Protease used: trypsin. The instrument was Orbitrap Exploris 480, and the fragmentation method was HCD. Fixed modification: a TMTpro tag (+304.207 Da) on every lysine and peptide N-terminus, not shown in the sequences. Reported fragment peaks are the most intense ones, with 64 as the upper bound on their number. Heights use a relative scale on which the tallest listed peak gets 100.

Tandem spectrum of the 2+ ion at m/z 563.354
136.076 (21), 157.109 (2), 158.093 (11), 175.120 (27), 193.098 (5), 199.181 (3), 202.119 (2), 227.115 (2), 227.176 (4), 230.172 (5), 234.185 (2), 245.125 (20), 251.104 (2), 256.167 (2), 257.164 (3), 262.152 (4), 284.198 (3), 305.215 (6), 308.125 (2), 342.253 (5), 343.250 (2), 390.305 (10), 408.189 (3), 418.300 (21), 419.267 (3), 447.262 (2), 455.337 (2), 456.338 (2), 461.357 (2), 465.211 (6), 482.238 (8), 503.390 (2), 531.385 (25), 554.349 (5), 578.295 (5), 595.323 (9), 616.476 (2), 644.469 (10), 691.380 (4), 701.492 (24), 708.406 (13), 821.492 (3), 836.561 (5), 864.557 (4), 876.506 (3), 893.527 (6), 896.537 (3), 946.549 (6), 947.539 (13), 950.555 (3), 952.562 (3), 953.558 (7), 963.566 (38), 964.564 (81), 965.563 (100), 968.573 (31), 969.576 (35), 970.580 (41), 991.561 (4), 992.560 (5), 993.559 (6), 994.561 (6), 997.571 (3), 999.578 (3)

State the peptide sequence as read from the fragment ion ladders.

Taking the precursor at m/z 563.354 with its charge of 2+, we get a neutral mass of 1124.693 Da.

y ladder (C-terminus first), start = water + proton (19.018):
y1 175.120: +156.102 = R
y2 262.152: +87.032 = S
y4 482.238: +220.086 = possibly G + Y (order not shown)
y5 595.323: +113.085 = L/I
y6 708.406: +113.083 = L/I
MH+ - last y ion: 417.29 = L/I with the terminal +304.21

b series, N-terminal residue first, counted from a proton (1.007):
b1 418.300: +417.293 = L/I with the terminal +304.21
b2 531.385: +113.085 = L/I
b3 644.469: +113.084 = L/I
b4 701.492: +57.023 = G
b5 864.557: +163.065 = Y
From: last b ion; to: whole peptide (MH+ - H2O); difference: 243.13 = possibly R + S (order not shown)

Calculated mass 1124.688 Da; matched peptide ILIGYSR. Telling L from I takes more than these masses.

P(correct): 0.99
Ion assignments: 136.076 -> imm. Y, 157.109 -> y1-H2O, 158.093 -> y1-NH3, 175.120 -> y1, 245.125 -> y2-NH3, 262.152 -> y2, 284.198 -> int LIG, 305.215 -> cleaved tag, 308.125 -> int GYS, 390.305 -> a1, 408.189 -> y3-NH3, 418.300 -> b1, 447.262 -> int LIGY, 465.211 -> y4-NH3, 482.238 -> y4, 503.390 -> a2, 531.385 -> b2, 554.349 -> p-H2O 2+, 578.295 -> y5-NH3, 595.323 -> y5, 616.476 -> a3, 644.469 -> b3, 691.380 -> y6-NH3, 701.492 -> b4, 708.406 -> y6, 836.561 -> a5, 864.557 -> b5